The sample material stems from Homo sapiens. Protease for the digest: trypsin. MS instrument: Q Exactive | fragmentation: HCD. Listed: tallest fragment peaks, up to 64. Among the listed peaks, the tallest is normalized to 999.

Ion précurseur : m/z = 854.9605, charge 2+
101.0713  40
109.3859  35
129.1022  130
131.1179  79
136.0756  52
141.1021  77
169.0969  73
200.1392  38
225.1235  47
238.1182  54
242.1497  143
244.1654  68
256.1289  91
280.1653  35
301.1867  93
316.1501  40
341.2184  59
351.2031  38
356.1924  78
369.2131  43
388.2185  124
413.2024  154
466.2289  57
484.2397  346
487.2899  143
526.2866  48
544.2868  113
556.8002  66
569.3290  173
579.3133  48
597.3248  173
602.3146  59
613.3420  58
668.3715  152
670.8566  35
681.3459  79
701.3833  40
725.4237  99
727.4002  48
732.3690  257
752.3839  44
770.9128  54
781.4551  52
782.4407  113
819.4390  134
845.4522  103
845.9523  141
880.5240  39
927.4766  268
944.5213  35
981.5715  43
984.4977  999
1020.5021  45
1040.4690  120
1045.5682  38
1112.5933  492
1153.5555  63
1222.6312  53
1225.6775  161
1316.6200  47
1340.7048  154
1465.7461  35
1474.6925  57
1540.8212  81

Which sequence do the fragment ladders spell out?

The precursor at m/z 854.9605, charge 2+, has a neutral mass of 1707.906 Da.

y ladder (C-terminus first), start = water + proton (19.018):
y2 244.1654: +225.1476 = possibly K + P
y3 301.1867: +57.0213 = G
y4 388.2185: +87.0318 = S
y5 487.2899: +99.0714 = V
y6 602.3146: +115.0247 = D
y7 701.3833: +99.0687 = V
y9 927.4766: +226.0933 = possibly E + P
y10 984.4977: +57.0211 = G
y11 1112.5933: +128.0956 = K
y12 1225.6775: +113.0842 = L/I
y13 1340.7048: +115.0273 = D
y15 1540.8212: +200.1164 = possibly L/I + S, or T + V
Between the last y ion and the whole peptide (MH+): 168.09 = possibly A + P

b series, N-terminal end first, starting from the mass of a proton (1.007):
b2 169.0969: +168.0896 = possibly A + P
b3 256.1289: +87.0320 = S
b4 369.2131: +113.0842 = L/I
b5 484.2397: +115.0266 = D
b6 597.3248: +113.0851 = L/I
b7 725.4237: +128.0989 = K
b8 782.4407: +57.0170 = G
b? 1222.6312: +440.1905 = a gap of unknown composition
b? 1465.7461: +243.1149 = possibly D + K, or G + W, or R + S
Step from the last b ion to MH+ less water: 225.16 = possibly K + P

From these steps alone: [gap 168.0896]SLDLKG[gap 226.0933]VDVSG[gap 225.1476]. I and L are not distinguished.

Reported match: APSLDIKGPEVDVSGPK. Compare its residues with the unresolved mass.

- AP: calculated 168.090, observed 168.0896
- PE: calculated 226.095, observed 226.0933
- PK: calculated 225.148, observed 225.1476
Peptide mass: 1707.904 Da (calculated).

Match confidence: 99%
Peaks accounted for: 129.1022 [y1-H2O+]; 141.1021 [a2+]; 169.0969 [b2+]; 238.1182 [b3-H2O+]; 244.1654 [y2+]; 256.1289 [b3+]; 301.1867 [y3+]; 316.1501 [SLD internal]; 341.2184 [a4+]; 351.2031 [b4-H2O+]; 369.2131 [b4+]; 388.2185 [y4+]; 413.2024 [PSLD internal]; 466.2289 [b5-H2O+]; 484.2397 [b5+]; 487.2899 [y5+]; 526.2866 [PSLDI internal]; 556.8002 [y11++]; 569.3290 [a6+]; 579.3133 [b6-H2O+]; 597.3248 [b6+]; 602.3146 [y6+]; 613.3420 [y12++]; 670.8566 [y13++]; 701.3833 [y7+]; 725.4237 [b7+]; 727.4002 [y14++]; 770.9128 [y15++]; 782.4407 [b8+]; 819.4390 [y16++]; 845.9523 [precursor-H2O++]; 927.4766 [y9+]; 984.4977 [y10+]; 1112.5933 [y11+]; 1222.6312 [b12+]; 1225.6775 [y12+]; 1340.7048 [y13+]; 1465.7461 [b15+]; 1540.8212 [y15+]
Likely also present: IQNLDQSC[Carbamidomethyl]QGTYIC[Carbamidomethyl]QAHGPWGK (3+, m/z 854.39): 242.1497 [b2+]; 356.1924 [b3+]; 544.2868 [y5+]; 681.3459 [y6+]; 752.3839 [y7+]; 1040.4690 [y9+]; 1153.5555 [y10+]; 1316.6200 [y11+]; 1474.6925 [y13+]